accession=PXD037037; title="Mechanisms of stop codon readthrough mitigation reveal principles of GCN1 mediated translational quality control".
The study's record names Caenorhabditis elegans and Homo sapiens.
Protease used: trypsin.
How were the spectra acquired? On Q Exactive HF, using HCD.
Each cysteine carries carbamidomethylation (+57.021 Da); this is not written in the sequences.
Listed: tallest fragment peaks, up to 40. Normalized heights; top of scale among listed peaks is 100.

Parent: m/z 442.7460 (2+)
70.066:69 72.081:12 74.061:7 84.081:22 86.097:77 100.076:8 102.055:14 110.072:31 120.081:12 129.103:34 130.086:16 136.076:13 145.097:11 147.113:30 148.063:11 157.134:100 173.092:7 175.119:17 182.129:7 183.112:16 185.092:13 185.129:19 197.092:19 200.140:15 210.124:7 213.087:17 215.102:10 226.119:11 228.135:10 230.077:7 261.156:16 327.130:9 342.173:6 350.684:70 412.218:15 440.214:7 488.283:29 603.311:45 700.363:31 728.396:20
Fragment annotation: {"70.066": "immonium P", "84.081": "immonium K-17", "86.097": "immonium L/I", "129.103": "y1-18", "130.086": "y1-17", "147.113": "y1", "157.134": "a2", "185.092": "PD-28 internal", "185.129": "b2", "200.140": "LN-28 internal", "213.087": "PD internal", "228.135": "LN internal", "230.077": "DGG internal", "261.156": "y2", "327.130": "PDGG internal", "342.173": "y7-17^2+", "350.684": "y7^2+", "440.214": "PDGGL internal", "488.283": "y5", "603.311": "y6", "700.363": "y7"}
Candidates:
  ALPDGGLNK: 0.99
Mods: none
Elemental formula: C38H65N11O13
Monoisotopic mass: 883.4763 Da
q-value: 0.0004
Organism: Caenorhabditis elegans
Observed mass: 883.477 Da
Stretches of unproven order: A1-L2, G5-L7